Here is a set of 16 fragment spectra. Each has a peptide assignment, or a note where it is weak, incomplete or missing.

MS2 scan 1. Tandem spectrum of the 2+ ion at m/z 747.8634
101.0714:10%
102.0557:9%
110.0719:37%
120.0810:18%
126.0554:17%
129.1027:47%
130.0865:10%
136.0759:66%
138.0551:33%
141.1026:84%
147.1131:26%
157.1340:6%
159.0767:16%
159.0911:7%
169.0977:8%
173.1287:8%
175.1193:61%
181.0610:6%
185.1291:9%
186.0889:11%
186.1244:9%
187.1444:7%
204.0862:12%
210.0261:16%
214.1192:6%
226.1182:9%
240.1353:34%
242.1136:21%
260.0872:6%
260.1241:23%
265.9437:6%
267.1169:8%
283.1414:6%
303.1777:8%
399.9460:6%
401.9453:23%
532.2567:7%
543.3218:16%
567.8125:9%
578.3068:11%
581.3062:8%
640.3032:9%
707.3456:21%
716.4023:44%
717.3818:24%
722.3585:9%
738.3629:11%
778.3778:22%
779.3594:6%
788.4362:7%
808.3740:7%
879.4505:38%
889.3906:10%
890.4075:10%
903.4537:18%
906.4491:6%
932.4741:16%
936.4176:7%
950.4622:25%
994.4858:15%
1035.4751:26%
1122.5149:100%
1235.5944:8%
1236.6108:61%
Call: SATLSEQAQ(deam)QFQR - high
Matched peaks: 175.12 -> y1 +R, 303.18 -> y2 +Q, 578.31 -> y4 +QF, 707.35 -> y5 +Q(deam), 778.38 -> y6 +A, 906.45 -> y7 +Q, 1035.48 -> y8 +E, 1122.51 -> y9 +S, 1235.59 -> y10 +L, 159.08 -> b2 +SA, 260.12 -> b3 +T, 242.11 -> b3-H2O, 101.07 -> Q immonium, 102.06 -> E immonium, 120.08 -> F immonium

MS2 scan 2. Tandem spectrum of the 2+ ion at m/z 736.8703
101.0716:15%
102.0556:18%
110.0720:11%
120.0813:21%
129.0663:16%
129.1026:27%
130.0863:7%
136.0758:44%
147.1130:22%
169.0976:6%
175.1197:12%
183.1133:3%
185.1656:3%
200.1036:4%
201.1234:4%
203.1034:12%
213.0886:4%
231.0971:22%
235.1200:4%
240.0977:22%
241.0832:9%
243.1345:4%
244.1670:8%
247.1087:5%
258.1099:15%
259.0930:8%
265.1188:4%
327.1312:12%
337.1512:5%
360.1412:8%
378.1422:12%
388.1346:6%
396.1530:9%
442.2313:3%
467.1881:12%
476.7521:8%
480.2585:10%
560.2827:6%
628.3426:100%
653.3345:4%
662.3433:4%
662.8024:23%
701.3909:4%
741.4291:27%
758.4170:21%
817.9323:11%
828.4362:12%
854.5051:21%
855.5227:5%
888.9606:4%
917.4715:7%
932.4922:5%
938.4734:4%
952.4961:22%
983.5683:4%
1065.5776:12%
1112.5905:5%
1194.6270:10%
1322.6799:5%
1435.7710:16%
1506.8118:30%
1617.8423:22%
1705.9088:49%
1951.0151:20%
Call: TEEEELLPADVAR at M+1 - very high
Matched peaks: 175.12 -> y1 +R, 628.34 -> y6, 741.43 -> y7 +L, 854.51 -> y8 +L, 983.57 -> y9 +E, 1112.59 -> y10 +E, 231.10 -> b2 +TE, 360.14 -> b3 +E, 213.09 -> b2-H2O, 203.10 -> a2, 388.13 -> int. EEE, 102.06 -> E immonium

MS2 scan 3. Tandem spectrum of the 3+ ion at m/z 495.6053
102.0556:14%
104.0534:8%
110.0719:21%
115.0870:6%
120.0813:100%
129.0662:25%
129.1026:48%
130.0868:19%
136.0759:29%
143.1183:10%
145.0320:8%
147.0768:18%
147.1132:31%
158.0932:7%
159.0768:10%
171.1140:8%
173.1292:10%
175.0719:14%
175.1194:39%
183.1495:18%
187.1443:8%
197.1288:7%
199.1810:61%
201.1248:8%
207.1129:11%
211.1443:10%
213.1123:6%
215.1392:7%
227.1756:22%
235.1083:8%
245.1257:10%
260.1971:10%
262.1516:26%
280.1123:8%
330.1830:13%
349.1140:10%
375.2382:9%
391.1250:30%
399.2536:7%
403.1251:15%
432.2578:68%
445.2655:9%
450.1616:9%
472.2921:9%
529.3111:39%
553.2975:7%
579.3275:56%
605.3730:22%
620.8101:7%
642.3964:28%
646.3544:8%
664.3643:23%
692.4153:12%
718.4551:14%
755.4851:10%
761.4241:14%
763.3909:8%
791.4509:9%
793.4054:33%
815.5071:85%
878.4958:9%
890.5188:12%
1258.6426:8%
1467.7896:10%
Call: LIIGDKEIFGISR + an aluminium ion in place of three protons (+23.958 Da) (site open) - high
Matched peaks: 175.12 -> y1 +R, 262.15 -> y2 +S, 375.24 -> y3 +I, 432.26 -> y4 +G, 579.33 -> y5 +F, 692.42 -> y6 +I, 1258.64 -> y11, 227.18 -> b2 +LI, 664.36 -> b6, 793.41 -> b7 +E, 158.09 -> y1-NH3, 245.13 -> y2-NH3, 646.35 -> b6-H2O, 199.18 -> a2, 102.06 -> E immonium, 120.08 -> F immonium

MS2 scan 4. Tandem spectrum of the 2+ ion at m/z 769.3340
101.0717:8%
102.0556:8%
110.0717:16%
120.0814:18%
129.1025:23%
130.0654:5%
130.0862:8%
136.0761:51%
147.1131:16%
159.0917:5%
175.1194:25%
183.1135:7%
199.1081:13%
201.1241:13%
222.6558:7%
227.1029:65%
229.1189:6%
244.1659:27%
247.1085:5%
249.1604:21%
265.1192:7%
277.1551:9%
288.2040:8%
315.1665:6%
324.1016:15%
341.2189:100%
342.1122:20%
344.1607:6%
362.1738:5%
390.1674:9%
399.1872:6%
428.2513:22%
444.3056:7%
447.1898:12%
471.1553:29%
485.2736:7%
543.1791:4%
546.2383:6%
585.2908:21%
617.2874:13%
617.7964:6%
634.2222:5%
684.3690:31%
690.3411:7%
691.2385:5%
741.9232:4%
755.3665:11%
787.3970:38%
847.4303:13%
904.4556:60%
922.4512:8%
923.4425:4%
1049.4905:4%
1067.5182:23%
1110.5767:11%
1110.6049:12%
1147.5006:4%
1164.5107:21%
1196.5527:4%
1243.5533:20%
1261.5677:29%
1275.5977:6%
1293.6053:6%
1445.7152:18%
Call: C(pyrocam)TPEYGYGAAGSPPK - moderate
Matched peaks: 147.11 -> y1 +K, 244.17 -> y2 +P, 341.22 -> y3 +P, 428.25 -> y4 +S, 485.27 -> y5 +G, 684.37 -> y8 +GAA, 847.43 -> y9 +Y, 904.46 -> y10 +G, 1067.52 -> y11 +Y, 1196.55 -> y12 +E, 1293.61 -> y13 +P, 342.11 -> b3 +C(pyrocam)TP, 471.16 -> b4 +E, 634.22 -> b5 +Y, 691.24 -> b6 +G, 129.10 -> y1-H2O, 130.09 -> y1-NH3, 1275.60 -> y13-H2O, 324.10 -> b3-H2O, 199.11 -> int. TP, 227.10 -> int. PE, 390.17 -> int. PEY, 447.19 -> int. PEYG, 102.06 -> E immonium, 136.08 -> Y immonium

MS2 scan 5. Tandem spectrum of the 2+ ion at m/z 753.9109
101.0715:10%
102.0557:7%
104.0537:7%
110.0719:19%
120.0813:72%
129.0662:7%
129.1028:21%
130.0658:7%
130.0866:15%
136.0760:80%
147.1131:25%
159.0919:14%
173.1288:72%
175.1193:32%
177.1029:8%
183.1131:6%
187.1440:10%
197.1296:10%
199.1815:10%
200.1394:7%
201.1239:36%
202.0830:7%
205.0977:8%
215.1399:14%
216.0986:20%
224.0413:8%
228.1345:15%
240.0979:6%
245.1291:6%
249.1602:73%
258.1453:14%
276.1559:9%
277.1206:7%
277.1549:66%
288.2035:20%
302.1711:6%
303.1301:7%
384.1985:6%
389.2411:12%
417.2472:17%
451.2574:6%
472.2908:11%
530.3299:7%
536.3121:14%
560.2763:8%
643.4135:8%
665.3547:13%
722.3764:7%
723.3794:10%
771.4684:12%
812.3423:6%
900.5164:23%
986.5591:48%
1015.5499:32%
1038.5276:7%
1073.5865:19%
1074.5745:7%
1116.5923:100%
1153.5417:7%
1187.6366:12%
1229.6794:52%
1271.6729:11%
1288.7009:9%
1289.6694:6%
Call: YLITDEQLIEIR at M+1 - high
Matched peaks: 175.12 -> y1 +R, 288.20 -> y2 +I, 417.25 -> y3 +E, 530.33 -> y4 +I, 643.41 -> y5 +L, 771.47 -> y6 +Q, 900.52 -> y7 +E, 1015.55 -> y8 +D, 1116.59 -> y9 +T, 1229.68 -> y10 +I, 277.15 -> b2 +YL, 249.16 -> a2, 187.14 -> int. IT-CO, 197.13 -> int. IT-H2O, 215.14 -> int. IT, 101.07 -> Q immonium, 102.06 -> E immonium, 136.08 -> Y immonium

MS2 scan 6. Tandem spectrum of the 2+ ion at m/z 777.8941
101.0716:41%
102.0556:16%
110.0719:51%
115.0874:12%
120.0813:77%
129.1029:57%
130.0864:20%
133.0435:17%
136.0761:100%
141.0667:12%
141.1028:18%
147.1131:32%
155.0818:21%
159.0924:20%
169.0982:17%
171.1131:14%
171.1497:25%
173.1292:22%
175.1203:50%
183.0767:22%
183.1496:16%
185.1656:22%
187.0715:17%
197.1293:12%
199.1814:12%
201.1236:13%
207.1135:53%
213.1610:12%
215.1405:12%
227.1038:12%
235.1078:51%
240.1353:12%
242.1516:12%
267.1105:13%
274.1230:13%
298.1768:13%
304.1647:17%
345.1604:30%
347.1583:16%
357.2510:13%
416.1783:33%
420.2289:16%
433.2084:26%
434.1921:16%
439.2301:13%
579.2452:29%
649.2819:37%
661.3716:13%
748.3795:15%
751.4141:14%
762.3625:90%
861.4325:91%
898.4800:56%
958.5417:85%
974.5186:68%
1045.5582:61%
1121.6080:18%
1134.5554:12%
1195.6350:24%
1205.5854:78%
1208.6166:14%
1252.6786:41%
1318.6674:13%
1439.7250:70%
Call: AYIC(cam)ALVITDEER at M+2 - very high
Matched peaks: 175.12 -> y1 +R, 304.16 -> y2 +E, 433.21 -> y3 +E, 649.28 -> y5 +TD, 762.36 -> y6 +I, 861.43 -> y7 +V, 974.52 -> y8 +L, 1045.56 -> y9 +A, 1205.59 -> y10 +C(cam), 1318.67 -> y11 +I, 235.11 -> b2 +AY, 416.18 -> y3-NH3, 207.11 -> a2, 345.16 -> int. IC(cam)A, 102.06 -> E immonium, 133.04 -> C(cam) immonium, 136.08 -> Y immonium

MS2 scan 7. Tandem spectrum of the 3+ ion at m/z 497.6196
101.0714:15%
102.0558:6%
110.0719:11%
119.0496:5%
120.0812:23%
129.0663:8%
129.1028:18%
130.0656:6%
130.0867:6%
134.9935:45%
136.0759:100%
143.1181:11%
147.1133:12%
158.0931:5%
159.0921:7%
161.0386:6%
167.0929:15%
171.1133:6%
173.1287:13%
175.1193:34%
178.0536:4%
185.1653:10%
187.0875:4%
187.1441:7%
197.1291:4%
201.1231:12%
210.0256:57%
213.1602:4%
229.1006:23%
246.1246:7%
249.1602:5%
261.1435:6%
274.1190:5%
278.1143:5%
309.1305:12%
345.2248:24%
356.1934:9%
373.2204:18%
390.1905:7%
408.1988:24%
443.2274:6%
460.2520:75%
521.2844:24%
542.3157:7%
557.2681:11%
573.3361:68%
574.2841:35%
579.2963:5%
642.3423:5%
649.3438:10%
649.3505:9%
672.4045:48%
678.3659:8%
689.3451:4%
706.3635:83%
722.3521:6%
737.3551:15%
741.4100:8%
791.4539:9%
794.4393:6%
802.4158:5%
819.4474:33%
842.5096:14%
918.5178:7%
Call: H(cam)NVLQGLVLSPTR - moderate or (cam)-HNVLQGLVLSPTR - very low
Same sequence; the site is what is uncertain.
Matched peaks (top candidate): 175.12 -> y1 +R, 373.22 -> y3 +PT, 460.25 -> y4 +S, 573.34 -> y5 +L, 672.40 -> y6 +V, 842.51 -> y8 +GL, 309.13 -> b2 +H(cam)N, 408.20 -> b3 +V, 521.28 -> b4 +L, 261.14 -> b4++, 649.34 -> b5 +Q, 706.36 -> b6 +G, 819.45 -> b7 +L, 918.52 -> b8 +V, 158.09 -> y1-NH3, 356.19 -> y3-NH3, 443.23 -> y4-NH3, 390.19 -> b3-H2O, 802.42 -> b7-NH3, 167.09 -> a1, 678.37 -> a6, 791.45 -> a7, 143.12 -> int. GL-CO, 171.11 -> int. GL, 173.13 -> int. LS-CO, 185.17 -> int. VL-CO, 201.12 -> int. LS, 213.16 -> int. VL, 101.07 -> Q immonium, 110.07 -> H immonium

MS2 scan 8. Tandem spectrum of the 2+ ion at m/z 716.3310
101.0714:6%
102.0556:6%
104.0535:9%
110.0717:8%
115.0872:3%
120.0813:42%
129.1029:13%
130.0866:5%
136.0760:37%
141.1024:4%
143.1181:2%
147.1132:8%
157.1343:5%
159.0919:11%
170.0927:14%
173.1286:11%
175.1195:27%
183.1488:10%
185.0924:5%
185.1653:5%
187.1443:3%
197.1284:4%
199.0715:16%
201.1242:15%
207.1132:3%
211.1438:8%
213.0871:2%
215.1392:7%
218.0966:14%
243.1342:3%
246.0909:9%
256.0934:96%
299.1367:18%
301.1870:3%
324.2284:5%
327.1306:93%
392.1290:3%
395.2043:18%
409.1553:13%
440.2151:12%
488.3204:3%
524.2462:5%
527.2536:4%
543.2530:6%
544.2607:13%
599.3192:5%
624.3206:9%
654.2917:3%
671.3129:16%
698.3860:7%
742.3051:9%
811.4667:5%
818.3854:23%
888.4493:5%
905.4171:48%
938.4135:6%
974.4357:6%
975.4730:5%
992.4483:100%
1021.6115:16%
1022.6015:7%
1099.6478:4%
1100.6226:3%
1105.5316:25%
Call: TN(-nh3)GALSSFFEGYR - moderate
Matched peaks: 175.12 -> y1 +R, 395.20 -> y3 +GY, 524.25 -> y4 +E, 671.31 -> y5 +F, 818.39 -> y6 +F, 905.42 -> y7 +S, 992.45 -> y8 +S, 1105.53 -> y9 +L, 199.07 -> b2 +TN(-nh3), 256.09 -> b3 +G, 327.13 -> b4 +A, 440.22 -> b5 +L, 654.29 -> y5-NH3, 974.44 -> y8-H2O, 544.26 -> y9-H2O++, 299.14 -> a4, 173.13 -> int. LS-CO, 201.12 -> int. LS, 102.06 -> E immonium, 120.08 -> F immonium, 136.08 -> Y immonium

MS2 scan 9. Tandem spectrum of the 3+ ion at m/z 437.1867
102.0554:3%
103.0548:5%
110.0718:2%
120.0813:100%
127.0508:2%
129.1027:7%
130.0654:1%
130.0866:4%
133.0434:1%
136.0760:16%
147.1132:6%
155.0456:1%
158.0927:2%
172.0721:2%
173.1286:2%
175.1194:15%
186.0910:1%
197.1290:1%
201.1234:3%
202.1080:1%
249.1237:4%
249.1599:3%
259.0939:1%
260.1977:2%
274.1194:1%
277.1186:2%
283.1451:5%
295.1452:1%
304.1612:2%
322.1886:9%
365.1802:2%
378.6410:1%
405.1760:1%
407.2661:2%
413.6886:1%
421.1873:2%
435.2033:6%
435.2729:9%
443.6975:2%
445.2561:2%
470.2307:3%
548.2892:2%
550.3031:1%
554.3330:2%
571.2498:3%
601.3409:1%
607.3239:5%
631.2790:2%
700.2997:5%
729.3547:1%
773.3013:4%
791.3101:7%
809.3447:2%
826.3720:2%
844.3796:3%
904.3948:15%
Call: FEELC(cam)GDLFR with an aluminium ion in place of three protons (+23.958 Da); the site is not settled - high
Matched peaks: 175.12 -> y1 +R, 322.19 -> y2 +F, 435.27 -> y3 +L, 631.28 -> y5 +GD(al), 791.31 -> y6 +C(cam), 904.39 -> y7 +L, 277.12 -> b2 +FE, 158.09 -> y1-NH3, 773.30 -> y6-H2O, 443.70 -> y7-H2O++, 249.12 -> a2, 259.09 -> int. EE, 102.06 -> E immonium, 120.08 -> F immonium, 133.04 -> C(cam) immonium

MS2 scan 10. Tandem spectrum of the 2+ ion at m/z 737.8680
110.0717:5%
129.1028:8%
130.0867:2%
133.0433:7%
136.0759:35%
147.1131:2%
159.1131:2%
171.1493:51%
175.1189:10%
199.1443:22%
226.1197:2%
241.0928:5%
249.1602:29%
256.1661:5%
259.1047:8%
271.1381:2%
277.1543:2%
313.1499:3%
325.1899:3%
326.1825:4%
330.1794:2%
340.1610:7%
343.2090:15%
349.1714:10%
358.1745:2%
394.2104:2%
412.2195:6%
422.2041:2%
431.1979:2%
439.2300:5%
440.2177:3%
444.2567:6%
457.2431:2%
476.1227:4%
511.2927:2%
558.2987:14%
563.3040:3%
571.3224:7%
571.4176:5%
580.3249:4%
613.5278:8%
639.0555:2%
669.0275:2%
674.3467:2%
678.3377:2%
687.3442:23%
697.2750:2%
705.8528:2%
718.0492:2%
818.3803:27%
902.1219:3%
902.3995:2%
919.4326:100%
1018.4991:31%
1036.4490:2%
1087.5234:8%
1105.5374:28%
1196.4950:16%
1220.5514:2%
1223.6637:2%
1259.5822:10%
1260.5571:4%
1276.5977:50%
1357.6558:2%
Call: VVGNSVAM(ox)E(me)NTPAR - low
Matched peaks: 175.12 -> y1 +R, 343.21 -> y3 +PA, 444.26 -> y4 +T, 558.30 -> y5 +N, 919.43 -> y8 +AM(ox)E(me), 1018.50 -> y9 +V, 1105.54 -> y10 +S, 1276.60 -> y12 +GN, 199.14 -> b2 +VV, 256.17 -> b3 +G, 457.24 -> b5 +NS, 326.18 -> y3-NH3, 902.40 -> y8-NH3, 1087.52 -> y10-H2O, 1357.66 -> y13-H2O, 439.23 -> b5-H2O, 440.22 -> b5-NH3, 171.15 -> a2, 241.09 -> int. GNS-H2O, 259.10 -> int. GNS, 271.14 -> int. VGN, 313.15 -> int. NTP, 358.17 -> int. VGNS

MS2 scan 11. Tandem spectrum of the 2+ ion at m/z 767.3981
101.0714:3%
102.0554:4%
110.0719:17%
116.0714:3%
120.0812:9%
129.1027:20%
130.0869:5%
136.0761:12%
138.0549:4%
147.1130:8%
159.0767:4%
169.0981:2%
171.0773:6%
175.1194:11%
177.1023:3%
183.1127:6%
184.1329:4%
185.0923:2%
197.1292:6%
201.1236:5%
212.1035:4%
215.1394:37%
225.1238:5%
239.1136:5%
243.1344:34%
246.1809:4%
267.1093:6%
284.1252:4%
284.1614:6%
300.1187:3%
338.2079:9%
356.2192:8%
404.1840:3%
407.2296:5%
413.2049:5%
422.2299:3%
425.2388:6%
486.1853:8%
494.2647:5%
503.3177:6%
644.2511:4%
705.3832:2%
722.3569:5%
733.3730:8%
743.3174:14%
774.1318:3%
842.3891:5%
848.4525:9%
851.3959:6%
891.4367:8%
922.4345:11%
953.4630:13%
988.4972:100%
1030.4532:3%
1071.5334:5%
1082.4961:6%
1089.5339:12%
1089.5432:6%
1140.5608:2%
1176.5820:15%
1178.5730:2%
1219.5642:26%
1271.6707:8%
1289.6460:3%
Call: EILSTPGESDSAVVK at M+2 - very high
Matched peaks: 147.11 -> y1 +K, 246.18 -> y2 +V, 503.32 -> y5 +SAV, 705.38 -> y7 +SD, 891.44 -> y9 +GE, 988.50 -> y10 +P, 1089.54 -> y11 +T, 1176.58 -> y12 +S, 1289.65 -> y13 +L, 243.13 -> b2 +EI, 356.22 -> b3 +L, 129.10 -> y1-H2O, 130.09 -> y1-NH3, 1071.53 -> y11-H2O, 1271.67 -> y13-H2O, 225.12 -> b2-H2O, 338.21 -> b3-H2O, 425.24 -> b4-H2O, 102.06 -> a1, 215.14 -> a2, 159.08 -> int. SA, 183.11 -> int. LS-H2O, 201.12 -> int. LS, 284.13 -> int. PGE, 486.19 -> int. PGESD

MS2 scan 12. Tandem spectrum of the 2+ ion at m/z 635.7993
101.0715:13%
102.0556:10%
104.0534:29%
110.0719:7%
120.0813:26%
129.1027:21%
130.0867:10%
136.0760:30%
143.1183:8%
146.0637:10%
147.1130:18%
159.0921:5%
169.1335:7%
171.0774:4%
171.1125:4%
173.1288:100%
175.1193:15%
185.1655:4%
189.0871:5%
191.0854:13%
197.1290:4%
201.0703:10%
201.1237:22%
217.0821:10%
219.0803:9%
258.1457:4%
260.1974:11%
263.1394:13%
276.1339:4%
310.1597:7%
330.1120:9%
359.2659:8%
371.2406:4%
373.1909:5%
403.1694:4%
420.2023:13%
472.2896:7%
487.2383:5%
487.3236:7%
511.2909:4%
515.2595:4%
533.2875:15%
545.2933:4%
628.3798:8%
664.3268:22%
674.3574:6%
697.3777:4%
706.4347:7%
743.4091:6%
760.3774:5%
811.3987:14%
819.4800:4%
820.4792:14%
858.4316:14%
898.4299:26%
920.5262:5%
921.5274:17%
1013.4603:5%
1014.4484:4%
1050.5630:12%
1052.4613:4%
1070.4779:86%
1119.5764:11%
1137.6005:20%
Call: TVGDSFMIAC(pam)R - moderate
Matched peaks: 175.12 -> y1 +R, 420.20 -> y3 +AC(pam), 533.29 -> y4 +I, 664.33 -> y5 +M, 811.40 -> y6 +F, 898.43 -> y7 +S, 1013.46 -> y8 +D, 1070.48 -> y9 +G, 201.12 -> b2 +TV, 258.15 -> b3 +G, 1052.46 -> y9-H2O, 173.13 -> a2, 104.05 -> M immonium, 120.08 -> F immonium

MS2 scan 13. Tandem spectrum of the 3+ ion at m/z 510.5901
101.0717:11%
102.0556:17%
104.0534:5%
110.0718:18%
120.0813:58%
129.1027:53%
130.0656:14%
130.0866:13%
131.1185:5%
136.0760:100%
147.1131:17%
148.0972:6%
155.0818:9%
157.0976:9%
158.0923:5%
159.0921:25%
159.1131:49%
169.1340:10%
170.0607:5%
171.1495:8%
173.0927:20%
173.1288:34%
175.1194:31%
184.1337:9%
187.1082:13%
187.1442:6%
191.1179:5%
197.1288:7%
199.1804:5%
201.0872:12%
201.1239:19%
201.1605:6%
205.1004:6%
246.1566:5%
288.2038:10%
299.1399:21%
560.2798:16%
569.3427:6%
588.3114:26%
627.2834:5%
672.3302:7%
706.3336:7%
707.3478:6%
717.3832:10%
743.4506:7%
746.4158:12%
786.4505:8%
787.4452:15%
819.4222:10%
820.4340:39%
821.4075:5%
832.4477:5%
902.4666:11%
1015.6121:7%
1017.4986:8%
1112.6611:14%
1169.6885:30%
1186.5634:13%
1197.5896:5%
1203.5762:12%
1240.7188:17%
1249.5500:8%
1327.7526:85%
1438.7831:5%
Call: SVFAN(deam)GHVLVDNEK - very low
Matched peaks: 147.11 -> y1 +K, 717.38 -> y6, 672.33 -> y12++, 187.11 -> b2 +SV, 129.10 -> y1-H2O, 130.09 -> y1-NH3, 130.07 -> y2-NH3++, 159.11 -> a2, 102.06 -> E immonium, 110.07 -> H immonium, 120.08 -> F immonium

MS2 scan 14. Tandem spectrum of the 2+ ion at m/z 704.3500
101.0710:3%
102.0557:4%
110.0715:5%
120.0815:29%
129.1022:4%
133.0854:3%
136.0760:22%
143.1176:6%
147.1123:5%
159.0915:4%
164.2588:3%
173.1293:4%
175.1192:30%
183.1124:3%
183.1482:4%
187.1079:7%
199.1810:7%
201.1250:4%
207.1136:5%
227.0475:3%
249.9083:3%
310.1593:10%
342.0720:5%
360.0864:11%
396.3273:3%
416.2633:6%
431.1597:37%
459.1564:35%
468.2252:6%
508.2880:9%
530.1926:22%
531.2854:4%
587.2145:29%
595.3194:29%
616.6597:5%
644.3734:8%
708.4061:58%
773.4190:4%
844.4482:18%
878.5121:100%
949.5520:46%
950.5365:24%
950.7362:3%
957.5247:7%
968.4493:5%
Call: C(pyrocam)TDVAGLLSYVAR - moderate
Matched peaks: 175.12 -> y1 +R, 508.29 -> y4 +YVA, 595.32 -> y5 +S, 708.41 -> y6 +L, 878.51 -> y8 +GL, 949.55 -> y9 +A, 360.09 -> b3 +C(pyrocam)TD, 459.16 -> b4 +V, 530.19 -> b5 +A, 587.21 -> b6 +G, 227.05 -> b2-H2O, 342.07 -> b3-H2O, 431.16 -> a4, 173.13 -> int. LS-CO, 183.11 -> int. LS-H2O, 201.13 -> int. LS, 136.08 -> Y immonium

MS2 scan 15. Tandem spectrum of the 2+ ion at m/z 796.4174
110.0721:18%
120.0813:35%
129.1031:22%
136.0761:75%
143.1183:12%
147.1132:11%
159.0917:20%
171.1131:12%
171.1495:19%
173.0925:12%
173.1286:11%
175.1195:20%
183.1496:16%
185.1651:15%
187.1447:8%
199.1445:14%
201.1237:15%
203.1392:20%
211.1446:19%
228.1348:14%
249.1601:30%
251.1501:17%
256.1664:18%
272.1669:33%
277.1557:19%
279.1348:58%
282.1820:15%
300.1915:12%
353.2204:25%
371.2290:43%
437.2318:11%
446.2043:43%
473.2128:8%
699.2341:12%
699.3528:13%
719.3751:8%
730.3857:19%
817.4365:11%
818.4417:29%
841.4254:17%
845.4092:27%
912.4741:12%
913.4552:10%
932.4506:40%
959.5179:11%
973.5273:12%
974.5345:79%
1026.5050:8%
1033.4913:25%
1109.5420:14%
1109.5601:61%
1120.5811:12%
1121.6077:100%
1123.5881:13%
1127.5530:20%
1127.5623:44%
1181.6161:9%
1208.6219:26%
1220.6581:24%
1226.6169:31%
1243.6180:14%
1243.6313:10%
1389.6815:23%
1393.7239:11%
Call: LHWFSGIANTVYIA - very high
Matched peaks: 203.14 -> y2 +IA, 251.15 -> b2 +LH, 437.23 -> b3 +W, 841.43 -> b7, 912.47 -> b8 +A, 1026.51 -> b9 +N, 1127.56 -> b10 +T, 1226.62 -> b11 +V, 1389.68 -> b12 +Y, 1109.56 -> b10-H2O, 1208.62 -> b11-H2O, 110.07 -> H immonium, 120.08 -> F immonium, 136.08 -> Y immonium, 159.09 -> W immonium

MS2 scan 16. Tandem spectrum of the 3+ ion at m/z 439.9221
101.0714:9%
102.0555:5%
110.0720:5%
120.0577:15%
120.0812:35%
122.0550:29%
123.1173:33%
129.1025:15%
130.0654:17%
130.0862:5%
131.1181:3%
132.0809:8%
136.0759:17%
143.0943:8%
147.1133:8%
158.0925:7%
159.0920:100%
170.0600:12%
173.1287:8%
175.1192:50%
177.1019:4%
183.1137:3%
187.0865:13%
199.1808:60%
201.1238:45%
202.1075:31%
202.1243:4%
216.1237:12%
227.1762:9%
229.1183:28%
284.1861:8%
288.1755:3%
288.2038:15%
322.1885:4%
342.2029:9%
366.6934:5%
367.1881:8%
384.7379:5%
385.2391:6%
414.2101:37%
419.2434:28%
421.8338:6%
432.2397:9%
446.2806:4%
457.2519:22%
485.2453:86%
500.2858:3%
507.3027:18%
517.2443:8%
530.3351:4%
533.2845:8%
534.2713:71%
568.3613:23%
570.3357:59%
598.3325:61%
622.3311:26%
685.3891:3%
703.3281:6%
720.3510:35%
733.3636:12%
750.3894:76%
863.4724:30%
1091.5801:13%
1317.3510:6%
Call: LIDLIQDK(cam)FR - moderate
Matched peaks: 175.12 -> y1 +R, 322.19 -> y2 +F, 507.30 -> y3 +K(cam), 622.33 -> y4 +D, 750.39 -> y5 +Q, 863.47 -> y6 +I, 432.24 -> y6++, 1091.58 -> y8 +DL, 227.18 -> b2 +LI, 342.20 -> b3 +D, 158.09 -> y1-NH3, 733.36 -> y5-NH3, 366.69 -> y5-H2O++, 367.19 -> y5-NH3++, 199.18 -> a2, 101.07 -> Q immonium, 120.08 -> F immonium

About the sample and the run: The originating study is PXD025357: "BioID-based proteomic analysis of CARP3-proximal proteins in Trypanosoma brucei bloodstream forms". Species: Trypanosoma brucei. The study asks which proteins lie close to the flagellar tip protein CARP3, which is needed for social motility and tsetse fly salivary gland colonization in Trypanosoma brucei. Proteolysis was carried out with trypsin. Spectrometer: Q Exactive. The software merged each recognised isotope cluster into one peak at charge 1.